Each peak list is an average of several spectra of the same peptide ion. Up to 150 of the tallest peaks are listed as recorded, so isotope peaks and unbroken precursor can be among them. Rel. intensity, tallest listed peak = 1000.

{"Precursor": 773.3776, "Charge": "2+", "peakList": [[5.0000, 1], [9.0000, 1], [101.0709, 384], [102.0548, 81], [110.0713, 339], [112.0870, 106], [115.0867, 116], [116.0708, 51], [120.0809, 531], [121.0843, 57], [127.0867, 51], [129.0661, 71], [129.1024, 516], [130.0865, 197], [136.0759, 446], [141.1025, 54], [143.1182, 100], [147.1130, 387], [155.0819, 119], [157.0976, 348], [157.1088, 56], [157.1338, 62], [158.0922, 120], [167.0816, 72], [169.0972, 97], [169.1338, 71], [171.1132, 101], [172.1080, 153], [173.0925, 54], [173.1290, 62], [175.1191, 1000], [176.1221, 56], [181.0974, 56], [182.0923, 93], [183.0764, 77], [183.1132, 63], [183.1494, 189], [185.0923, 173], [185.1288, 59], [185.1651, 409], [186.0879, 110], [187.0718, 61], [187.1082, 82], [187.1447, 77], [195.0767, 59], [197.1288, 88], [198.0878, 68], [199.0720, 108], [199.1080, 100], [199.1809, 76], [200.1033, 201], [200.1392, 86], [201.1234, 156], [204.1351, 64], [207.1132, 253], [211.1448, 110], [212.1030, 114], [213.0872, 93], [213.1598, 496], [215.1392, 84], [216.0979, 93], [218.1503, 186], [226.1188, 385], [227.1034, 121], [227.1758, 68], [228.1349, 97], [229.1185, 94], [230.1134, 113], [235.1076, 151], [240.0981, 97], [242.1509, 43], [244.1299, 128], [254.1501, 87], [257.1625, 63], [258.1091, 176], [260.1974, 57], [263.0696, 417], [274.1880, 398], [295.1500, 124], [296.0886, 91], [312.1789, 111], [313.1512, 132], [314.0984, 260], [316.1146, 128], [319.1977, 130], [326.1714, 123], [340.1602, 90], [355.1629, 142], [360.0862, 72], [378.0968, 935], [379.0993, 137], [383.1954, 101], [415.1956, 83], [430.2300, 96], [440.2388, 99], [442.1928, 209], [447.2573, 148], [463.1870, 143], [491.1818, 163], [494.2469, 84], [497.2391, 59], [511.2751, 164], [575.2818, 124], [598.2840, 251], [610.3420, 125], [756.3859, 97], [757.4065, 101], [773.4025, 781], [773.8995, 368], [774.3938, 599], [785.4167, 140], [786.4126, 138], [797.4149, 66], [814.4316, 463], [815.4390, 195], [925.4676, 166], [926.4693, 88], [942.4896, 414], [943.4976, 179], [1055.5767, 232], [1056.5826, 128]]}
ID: M(ox)DDLLQGFVAQHR (0.99)
Modified residues: oxidation on M1; Order not fixed by the main ion series: M1-D2
Assigned peaks: 101.0709 Q immonium; 110.0713 H immonium; 112.0870 R-NH3 immonium; 120.0809 F immonium; 121.0843 F immonium iso1; 157.1088 y1-H2O; 158.0922 y1-NH3; 175.1191 y1; 176.1221 y1 iso1; 199.0720 b2-CH4SO; 263.0696 b2; 295.1500 y2-NH3; 312.1789 y2; 314.0984 b3-CH4SO; 360.0862 b3-H2O; 378.0968 b3; 379.0993 b3 iso1; 440.2388 y3; 463.1870 a4; 491.1818 b4; 494.2469 y4-NH3; 511.2751 y4; 610.3420 y5; 757.4065 y6; 814.4316 y7; 815.4390 y7 iso1; 925.4676 y8-NH3; 926.4693 y8-NH3 iso1; 942.4896 y8; 943.4976 y8 iso1; 1055.5767 y9; 1056.5826 y9 iso1

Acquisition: Sampled organism(s): Escherichia coli. Fragmentation method: HCD.